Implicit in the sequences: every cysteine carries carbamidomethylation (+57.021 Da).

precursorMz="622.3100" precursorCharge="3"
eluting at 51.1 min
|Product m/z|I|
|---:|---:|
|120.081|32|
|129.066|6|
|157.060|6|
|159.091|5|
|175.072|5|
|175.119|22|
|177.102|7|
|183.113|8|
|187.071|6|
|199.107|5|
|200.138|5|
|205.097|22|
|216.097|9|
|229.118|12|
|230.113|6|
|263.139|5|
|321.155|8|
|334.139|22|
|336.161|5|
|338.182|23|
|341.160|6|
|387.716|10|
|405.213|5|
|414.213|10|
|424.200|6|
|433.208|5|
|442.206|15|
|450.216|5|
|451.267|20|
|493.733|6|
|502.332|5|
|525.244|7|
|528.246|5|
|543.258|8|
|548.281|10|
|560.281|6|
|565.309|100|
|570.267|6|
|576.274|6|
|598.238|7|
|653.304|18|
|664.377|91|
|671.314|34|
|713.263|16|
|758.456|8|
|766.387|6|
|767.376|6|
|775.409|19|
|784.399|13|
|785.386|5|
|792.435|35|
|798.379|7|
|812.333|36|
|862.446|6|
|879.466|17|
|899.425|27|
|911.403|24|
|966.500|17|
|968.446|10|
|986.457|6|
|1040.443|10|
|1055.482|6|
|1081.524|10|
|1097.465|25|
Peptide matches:
1. TPGWTQLDSSQVNLYR: good, 95%
Modified residues: none | Explained intensity: 66% | From protein: Zinc finger protein with KRAB and SCAN domains 4 (ZKSCAN4, Q969J2) | Protein positions: 231-246 | Neutral mass: 1863.908 Da
What each peak is: 175.119 y1 | 338.182 y2 | 451.267 y3 | 565.309 y4 | 664.377 y5 | 792.435 y6 | 879.466 y7 | 966.500 y8 | 1081.524 y9 | 199.107 b2 | 442.206 b4 | 543.258 b5 | 671.314 b6 | 784.399 b7 | 899.425 b8 | 986.457 b9 | 321.155 y2-NH3 | 548.281 y4-NH3 | 775.409 y6-NH3 | 862.446 y7-NH3 | 424.200 b4-H2O | 525.244 b5-H2O | 653.304 b6-H2O | 766.387 b7-H2O | 767.376 b7-NH3 | 968.446 b9-H2O | 1055.482 b10-H2O | 414.213 a4 | 157.060 int(SS-H2O) | 175.072 int(SS) | 216.097 int(SQ) | 229.118 int(LD) | 230.113 int(TQ) | 341.160 int(PGW) | 570.267 int(PGWTQ) | 159.091 imm W

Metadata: The sample is from Homo sapiens. Acquired with HCD fragmentation.